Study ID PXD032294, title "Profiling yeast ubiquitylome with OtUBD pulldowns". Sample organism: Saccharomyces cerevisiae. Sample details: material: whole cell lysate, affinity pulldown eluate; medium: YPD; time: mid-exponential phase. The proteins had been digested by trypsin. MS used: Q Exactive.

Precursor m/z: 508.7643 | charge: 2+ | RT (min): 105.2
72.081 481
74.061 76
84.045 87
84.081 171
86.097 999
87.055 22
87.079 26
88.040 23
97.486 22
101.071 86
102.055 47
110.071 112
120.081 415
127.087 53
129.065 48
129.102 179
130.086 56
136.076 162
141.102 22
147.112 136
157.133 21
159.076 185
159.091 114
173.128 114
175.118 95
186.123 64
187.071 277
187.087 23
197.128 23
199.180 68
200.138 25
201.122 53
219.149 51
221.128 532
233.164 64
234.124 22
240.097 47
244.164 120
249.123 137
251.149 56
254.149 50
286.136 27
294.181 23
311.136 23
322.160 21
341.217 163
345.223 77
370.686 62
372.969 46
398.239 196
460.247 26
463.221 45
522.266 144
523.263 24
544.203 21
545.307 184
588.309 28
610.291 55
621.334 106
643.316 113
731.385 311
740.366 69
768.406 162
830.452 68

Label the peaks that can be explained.
72.081 [V immonium], 84.081 [K-NH3 immonium], 88.040 [a1], 120.081 [F immonium], 129.102 [y1-H2O], 130.086 [y1-NH3], 147.112 [y1], 159.076 [a2], 159.091 [W immonium], 187.071 [b2], 244.164 [y2], 286.136 [b3], 341.217 [y3], 398.239 [y4], 545.307 [y5], 731.385 [y6], 830.452 [y7]

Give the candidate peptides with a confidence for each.
DAVWFGPPK
Estimated confidence: confident

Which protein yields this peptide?
NADP-specific glutamate dehydrogenase 2 (GDH3, P39708), residues 364 to 372.

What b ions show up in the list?
b2 and b3.